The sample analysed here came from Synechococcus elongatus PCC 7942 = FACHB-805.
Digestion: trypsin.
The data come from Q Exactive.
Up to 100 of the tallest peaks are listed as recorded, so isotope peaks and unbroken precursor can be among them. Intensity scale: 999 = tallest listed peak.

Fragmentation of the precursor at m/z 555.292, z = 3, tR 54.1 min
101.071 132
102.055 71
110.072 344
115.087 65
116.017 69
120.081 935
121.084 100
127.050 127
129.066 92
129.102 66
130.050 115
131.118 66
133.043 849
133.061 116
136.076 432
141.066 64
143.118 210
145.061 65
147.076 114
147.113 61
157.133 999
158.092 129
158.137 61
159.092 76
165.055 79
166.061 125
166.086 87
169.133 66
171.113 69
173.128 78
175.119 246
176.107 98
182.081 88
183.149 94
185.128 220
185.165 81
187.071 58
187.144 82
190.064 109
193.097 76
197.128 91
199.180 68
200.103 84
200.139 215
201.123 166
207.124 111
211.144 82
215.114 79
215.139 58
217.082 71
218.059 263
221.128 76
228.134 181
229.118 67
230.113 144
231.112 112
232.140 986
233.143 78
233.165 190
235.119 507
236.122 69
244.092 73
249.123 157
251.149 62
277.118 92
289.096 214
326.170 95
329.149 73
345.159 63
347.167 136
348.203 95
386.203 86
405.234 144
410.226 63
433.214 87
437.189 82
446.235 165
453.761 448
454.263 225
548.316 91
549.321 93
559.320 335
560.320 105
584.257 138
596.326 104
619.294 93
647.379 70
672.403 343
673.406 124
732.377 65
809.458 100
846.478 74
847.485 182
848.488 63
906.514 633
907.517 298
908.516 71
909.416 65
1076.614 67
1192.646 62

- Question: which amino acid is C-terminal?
  Residue: arginine (R).

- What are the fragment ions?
  157.133  a2
232.140  y2
133.043  imm(C(cam))
906.514  y8
453.761  y8++
110.072  imm(H)
672.403  y6
559.320  y5
907.517  y8 iso1
175.119  y1
454.263  y8++ iso1
185.128  b2
289.096  int(C[+57.0215]GA)
446.235  y4
405.234  y7++
347.167  y3
158.092  y1-NH3
673.406  y6 iso1
560.320  y5 iso1
596.326  y11++
809.458  y7
348.203  int(LPH)
215.114  y2-NH3
233.143  y2 iso1
244.092  int(GAD)
908.516  y8 iso2
1076.614  y10
345.159  b3
158.137  a2 iso1

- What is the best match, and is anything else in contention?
  ALC[+57.0215]GADGLPHLIVDGR (confidence 99%)

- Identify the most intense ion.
  Assignment for m/z 157.133: a2, i.e. the first 2 residues (AL), charge 1+, minus CO.